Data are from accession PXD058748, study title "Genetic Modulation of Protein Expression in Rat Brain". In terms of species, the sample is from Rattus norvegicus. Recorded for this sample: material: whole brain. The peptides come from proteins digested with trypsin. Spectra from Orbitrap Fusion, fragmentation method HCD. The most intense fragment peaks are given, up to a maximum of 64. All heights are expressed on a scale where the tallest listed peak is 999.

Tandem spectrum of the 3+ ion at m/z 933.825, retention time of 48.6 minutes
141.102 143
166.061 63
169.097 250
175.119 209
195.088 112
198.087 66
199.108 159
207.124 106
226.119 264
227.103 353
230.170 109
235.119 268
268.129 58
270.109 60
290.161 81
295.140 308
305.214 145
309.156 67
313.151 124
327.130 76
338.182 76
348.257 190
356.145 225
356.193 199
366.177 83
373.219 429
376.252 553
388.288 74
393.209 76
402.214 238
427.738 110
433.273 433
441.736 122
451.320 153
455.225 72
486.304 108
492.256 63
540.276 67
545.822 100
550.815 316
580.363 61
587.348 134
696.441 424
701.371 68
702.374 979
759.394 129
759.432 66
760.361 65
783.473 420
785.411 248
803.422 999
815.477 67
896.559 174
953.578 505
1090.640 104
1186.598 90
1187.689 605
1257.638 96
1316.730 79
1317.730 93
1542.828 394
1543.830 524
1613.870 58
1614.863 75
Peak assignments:
  803.422 b6
  702.374 b5
  1187.689 y11
  376.252 b1
  1543.830 y14 M+1
  953.578 y9
  433.273 b2
  373.219 y3
  696.441 y6
  783.473 y7
  1542.828 y14
  227.103 int(PE)
  235.119 int(PH)
  226.119 int(PAG)
  169.097 int(PA)
  785.411 b6-H2O
  356.145 int(PEE)
  175.119 y1
  356.193 y3-NH3
  348.257 a1
  896.559 y8
  199.108 int(TP)
  305.214 whole tag
  141.102 int(PA-CO)
  587.348 b4
  313.151 int(PAGS)
  195.088 int(HG)
  486.304 y4
  207.124 int(PH-CO)
  1090.640 y10
  545.822 y10²⁺
  1257.638 b12
  1317.730 y12 M+1
  1186.598 b11
  1316.730 y12
  327.130 int(GPGD)
  1614.863 y15 M+1
  455.225 int(PAGSAA)
  492.256 int(PHGLS)
  270.109 int(PGD)
  1613.870 y15
Likeliest peptide: [TMTpro]-AGPGDTPAGSAAPEEPHGLSPLLPTR
Certainty: 0.99
Next best: n/a
Matched intensity: 81%
Protein: Potassium channel subfamily T member 1 (Kcnt1, Q9Z258)
Protein's organism: Rattus norvegicus
Measured neutral mass: 2798.453 Da
Order not fixed by the main ion series: P3-G4, P7-A11, P13-E14, P21-L22, P24-T25